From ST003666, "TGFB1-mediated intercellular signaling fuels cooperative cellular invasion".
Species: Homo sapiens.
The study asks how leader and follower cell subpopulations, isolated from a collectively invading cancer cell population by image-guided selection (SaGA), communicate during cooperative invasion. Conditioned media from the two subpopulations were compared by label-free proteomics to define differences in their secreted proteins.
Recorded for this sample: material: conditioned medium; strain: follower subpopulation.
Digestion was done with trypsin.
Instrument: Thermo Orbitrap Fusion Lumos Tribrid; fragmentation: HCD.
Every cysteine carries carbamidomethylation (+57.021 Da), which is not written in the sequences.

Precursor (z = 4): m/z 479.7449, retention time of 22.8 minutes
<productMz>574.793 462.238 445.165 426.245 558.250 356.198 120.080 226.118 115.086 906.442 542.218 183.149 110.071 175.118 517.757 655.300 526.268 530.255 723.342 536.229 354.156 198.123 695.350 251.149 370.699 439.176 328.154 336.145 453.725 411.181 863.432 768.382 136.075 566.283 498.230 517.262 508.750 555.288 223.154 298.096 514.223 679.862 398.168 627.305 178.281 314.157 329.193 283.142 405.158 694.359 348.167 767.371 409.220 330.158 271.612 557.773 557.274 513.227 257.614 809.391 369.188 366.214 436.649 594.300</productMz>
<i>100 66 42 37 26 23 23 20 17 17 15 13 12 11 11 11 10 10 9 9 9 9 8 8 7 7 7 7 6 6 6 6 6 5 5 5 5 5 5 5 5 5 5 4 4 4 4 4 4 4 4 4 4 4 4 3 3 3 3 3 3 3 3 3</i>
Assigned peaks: 110.07 [imm. H] | 120.08 [imm. F] | 175.12 [y_1] | 198.12 [internal-PQ-CO] | 223.15 [internal-HL-CO] | 226.12 [internal-PQ] | 251.15 [internal-HL] | 298.10 [internal-CH] | 328.15 [b_5^2] | 329.19 [y_3] | 356.20 [y_6^2] | 369.19 [internal-PDR] | 409.22 [y_4-NH3] | 411.18 [internal-CHL] | 426.25 [y_4] | 445.17 [b_3] | 453.73 [y_8-NH3^2] | 462.24 [y_8^2] | 498.23 [internal-PDRE] | 517.26 [y_9-H2O^2] | 517.76 [y_9-NH3^2] | 526.27 [y_9^2] | 530.26 [a_4] | 555.29 [y_5] | 558.25 [b_4] | 566.28 [y_10-NH3^2] | 574.79 [y_10^2] | 594.30 [internal-PQPDR] | 627.31 [a_5] | 655.30 [b_5] | 679.86 [y_12^2] | 694.36 [y_6-NH3] | 723.34 [internal-PQPDRE] | 768.38 [b_6] | 809.39 [y_7-NH3] | 906.44 [y_8-NH3]
Suggested sequence: FCHLPIPQPDREPPGR
Probability: 99%
Mods: only the fixed ones; Molecular formula: C85H130N26O23S; Calculated monoisotopic mass: 1914.9523 Da; Error: -0.9 ppm; Intensity explained: 76%; Cleavages seen: 11 of 15; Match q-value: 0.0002; Measured neutral mass: 1914.950 Da; Order not shown by the fragments: F1-H3, P9-D10, P14-G15